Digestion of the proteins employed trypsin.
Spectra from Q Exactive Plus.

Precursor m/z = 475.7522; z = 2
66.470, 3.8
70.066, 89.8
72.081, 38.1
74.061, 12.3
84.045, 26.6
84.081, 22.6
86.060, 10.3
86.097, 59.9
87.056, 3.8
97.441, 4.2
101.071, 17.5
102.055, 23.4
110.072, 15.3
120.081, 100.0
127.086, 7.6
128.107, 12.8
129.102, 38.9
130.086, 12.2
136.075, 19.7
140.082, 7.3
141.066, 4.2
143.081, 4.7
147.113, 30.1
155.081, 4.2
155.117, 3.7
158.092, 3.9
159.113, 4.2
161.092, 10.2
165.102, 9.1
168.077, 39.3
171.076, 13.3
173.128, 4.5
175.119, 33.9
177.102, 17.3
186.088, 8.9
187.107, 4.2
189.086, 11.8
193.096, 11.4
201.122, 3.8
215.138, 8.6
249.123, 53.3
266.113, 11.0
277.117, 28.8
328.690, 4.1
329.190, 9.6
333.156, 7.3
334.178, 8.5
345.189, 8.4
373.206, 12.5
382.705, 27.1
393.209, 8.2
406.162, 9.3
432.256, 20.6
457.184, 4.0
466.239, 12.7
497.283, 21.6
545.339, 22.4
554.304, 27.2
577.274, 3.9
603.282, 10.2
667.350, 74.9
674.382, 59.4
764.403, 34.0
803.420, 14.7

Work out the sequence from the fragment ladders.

The 2+ precursor at m/z 475.7522 corresponds to a neutral mass of 949.490 Da.

y fragments, read from the C-terminus, starting with one water and one proton (19.018):
y1 175.119: +156.101 = R
y3 432.256: +257.137 = possibly E + K, or R + T (order not shown)
y4 545.339: +113.083 = L/I
y5 674.382: +129.043 = E
y6 803.420: +129.038 = E
Between the last y ion and the whole peptide (MH+): 147.08 = F

b-ion ladder, read starting at the N-terminus, from a single proton (1.007):
b2 277.117: +276.110 = possibly E + F (order not shown)
b3 406.162: +129.045 = E

Combined: FEEL[257.137]R. These steps give only the mass of each gap. Each L may be isoleucine.

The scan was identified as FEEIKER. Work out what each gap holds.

257.137: KE, 257.138 by calculation
Its calculated mass is 949.487 Da, and the precursor gives 949.490.

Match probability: 98%
Annotation: 175.119 y1+ | 432.256 y3+ | 545.339 y4+ | 674.382 y5+ | 803.420 y6+ | 277.117 b2+ | 406.162 b3+ | 158.092 y1-NH3+ | 328.690 y5-H2O++ | 393.209 y6-H2O++ | 249.123 a2+ | 84.045 Imm-E-H2O | 84.081 Imm-K-NH3 | 86.097 Imm-L/I | 102.055 Imm-E | 120.081 Imm-F